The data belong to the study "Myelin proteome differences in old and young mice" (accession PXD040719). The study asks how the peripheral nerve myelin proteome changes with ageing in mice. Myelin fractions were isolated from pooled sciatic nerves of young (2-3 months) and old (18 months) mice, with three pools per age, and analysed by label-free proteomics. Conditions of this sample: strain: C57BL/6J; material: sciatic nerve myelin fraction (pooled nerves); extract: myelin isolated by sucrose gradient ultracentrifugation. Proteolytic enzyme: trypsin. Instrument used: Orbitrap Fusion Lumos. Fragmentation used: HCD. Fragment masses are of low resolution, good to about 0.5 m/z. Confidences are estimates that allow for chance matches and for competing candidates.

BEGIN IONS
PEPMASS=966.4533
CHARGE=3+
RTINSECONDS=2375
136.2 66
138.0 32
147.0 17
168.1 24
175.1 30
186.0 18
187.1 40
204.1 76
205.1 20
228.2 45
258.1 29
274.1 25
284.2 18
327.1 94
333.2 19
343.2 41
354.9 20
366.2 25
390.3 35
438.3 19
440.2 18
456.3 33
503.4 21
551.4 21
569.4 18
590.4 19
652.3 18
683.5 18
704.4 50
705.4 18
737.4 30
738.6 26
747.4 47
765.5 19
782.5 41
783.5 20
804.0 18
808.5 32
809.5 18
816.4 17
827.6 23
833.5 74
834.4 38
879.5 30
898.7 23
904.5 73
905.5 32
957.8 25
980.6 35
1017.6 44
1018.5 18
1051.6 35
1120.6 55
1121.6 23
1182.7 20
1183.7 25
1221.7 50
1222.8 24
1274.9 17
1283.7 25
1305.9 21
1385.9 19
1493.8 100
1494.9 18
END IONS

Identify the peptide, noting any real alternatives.
#1 TLQLLNVGEEDDGEYTCLAENSLGSAR	99%

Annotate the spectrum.
175.1 y1
333.2 y3
390.3 y4
503.4 y5
590.4 y6
704.4 y7
833.5 y8
904.5 y9
1017.6 y10
1120.6 y11
1221.7 y12
343.2 b3
456.3 b4
569.4 b5
683.5 b6
782.5 b7
228.2 y2-18
816.4 y8-17
438.3 b4-18
551.4 b5-18
765.5 b7-17
187.1 a2
136.2 imm(Y)
705.4 y7 M+1
783.5 b7 M+1
834.4 y8 M+1
905.5 y9 M+1
1018.5 y10 M+1
1121.6 y11 M+1
1222.8 y12 M+1

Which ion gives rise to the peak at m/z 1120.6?
Ion y11 is the peak at m/z 1120.6: the last 11 residues (CLAENSLGSAR), charge 1+.